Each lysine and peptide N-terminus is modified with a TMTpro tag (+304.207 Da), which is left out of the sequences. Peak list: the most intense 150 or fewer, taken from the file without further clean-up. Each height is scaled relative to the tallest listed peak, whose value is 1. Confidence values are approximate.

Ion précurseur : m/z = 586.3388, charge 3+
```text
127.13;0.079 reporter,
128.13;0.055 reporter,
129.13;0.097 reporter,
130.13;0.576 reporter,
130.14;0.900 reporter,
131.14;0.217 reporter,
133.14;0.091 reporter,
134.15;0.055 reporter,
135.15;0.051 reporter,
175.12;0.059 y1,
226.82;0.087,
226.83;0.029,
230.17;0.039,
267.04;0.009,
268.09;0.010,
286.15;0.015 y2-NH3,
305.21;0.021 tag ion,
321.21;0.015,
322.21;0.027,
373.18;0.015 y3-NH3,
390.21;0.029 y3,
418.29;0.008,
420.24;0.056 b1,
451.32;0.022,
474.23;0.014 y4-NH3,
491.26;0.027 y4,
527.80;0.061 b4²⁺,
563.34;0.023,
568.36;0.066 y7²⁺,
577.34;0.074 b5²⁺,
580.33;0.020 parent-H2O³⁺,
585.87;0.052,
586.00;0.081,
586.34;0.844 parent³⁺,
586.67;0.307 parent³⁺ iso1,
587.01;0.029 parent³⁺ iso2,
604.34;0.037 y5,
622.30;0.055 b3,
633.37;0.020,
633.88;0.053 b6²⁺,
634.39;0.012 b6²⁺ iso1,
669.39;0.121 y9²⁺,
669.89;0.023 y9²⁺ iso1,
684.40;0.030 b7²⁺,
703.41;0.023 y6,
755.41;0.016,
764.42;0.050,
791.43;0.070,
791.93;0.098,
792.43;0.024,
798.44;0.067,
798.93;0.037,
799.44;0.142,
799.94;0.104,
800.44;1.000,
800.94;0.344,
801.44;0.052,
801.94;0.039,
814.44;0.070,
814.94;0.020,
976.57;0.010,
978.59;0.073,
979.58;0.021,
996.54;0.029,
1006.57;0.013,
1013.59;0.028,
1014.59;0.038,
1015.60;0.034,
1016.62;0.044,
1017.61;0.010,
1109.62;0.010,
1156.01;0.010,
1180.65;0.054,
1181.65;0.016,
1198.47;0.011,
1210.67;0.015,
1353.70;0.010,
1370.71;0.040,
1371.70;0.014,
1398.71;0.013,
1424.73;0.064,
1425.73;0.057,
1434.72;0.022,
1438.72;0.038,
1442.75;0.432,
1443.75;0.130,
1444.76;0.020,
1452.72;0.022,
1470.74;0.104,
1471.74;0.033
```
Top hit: DSDKVITSQR (almost certain)
Modifications: only the fixed ones | Formula: C62[13C]14H131N17[15N]4O25 | Error: -1.7 ppm | Cleavages seen: 7 of 9 | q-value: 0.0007 | Organism: Bdellovibrio bacteriovorus | Measured neutral mass: 1755.995 Da | Order not fixed by the main ion series: S2-D3, S8-Q9

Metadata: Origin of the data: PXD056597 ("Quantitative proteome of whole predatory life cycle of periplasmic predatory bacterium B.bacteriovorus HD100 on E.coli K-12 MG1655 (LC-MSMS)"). The sample was sourced from Bdellovibrio bacteriovorus HD100. The sample: strain: HD100 and K-12 MG1655; material: cell pellet; genotype: wild type; medium: Ca/HEPES buffer. The peptides result from digestion with trypsin. Acquired on Orbitrap Fusion Lumos.